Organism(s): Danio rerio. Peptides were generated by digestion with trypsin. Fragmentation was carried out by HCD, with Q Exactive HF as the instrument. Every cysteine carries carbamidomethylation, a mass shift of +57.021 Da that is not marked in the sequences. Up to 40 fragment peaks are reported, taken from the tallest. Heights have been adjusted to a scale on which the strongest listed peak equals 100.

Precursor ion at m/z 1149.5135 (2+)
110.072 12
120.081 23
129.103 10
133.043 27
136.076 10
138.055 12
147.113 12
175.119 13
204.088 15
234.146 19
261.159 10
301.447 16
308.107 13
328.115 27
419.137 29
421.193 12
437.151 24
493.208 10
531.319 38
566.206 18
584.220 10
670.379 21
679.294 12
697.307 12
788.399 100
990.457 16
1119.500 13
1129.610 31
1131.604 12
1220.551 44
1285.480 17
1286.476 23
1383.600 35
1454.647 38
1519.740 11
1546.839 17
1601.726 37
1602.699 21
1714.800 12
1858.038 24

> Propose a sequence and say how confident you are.
EFCFLFAYTESDPCPTVSK
Confidence in the match: almost certain

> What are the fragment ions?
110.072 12 unknown
120.081 23 immonium F
129.103 10 y1-H2O
133.043 27 immonium C(cam)
136.076 10 immonium Y
138.055 12 unknown
147.113 12 y1
175.119 13 unknown
204.088 15 unknown
234.146 19 y2
261.159 10 int. FL
301.447 16 unknown
308.107 13 int. FC
328.115 27 unknown
419.137 29 b3-H2O
421.193 12 int. CFL
437.151 24 b3
493.208 10 unknown
531.319 38 y5
566.206 18 b4-H2O
584.220 10 b4
670.379 21 unknown
679.294 12 b5-H2O
697.307 12 b5
788.399 100 y7
990.457 16 y9
1119.500 13 y10
1129.610 31 unknown
1131.604 12 unknown
1220.551 44 y11
1285.480 17 unknown
1286.476 23 unknown
1383.600 35 y12
1454.647 38 y13
1519.740 11 unknown
1546.839 17 unknown
1601.726 37 y14
1602.699 21 unknown
1714.800 12 y15
1858.038 24 unknown

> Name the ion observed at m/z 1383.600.
m/z 1383.600 is assigned as y12, that is, the last 12 residues (YTESDPCPTVSK), charge 1+.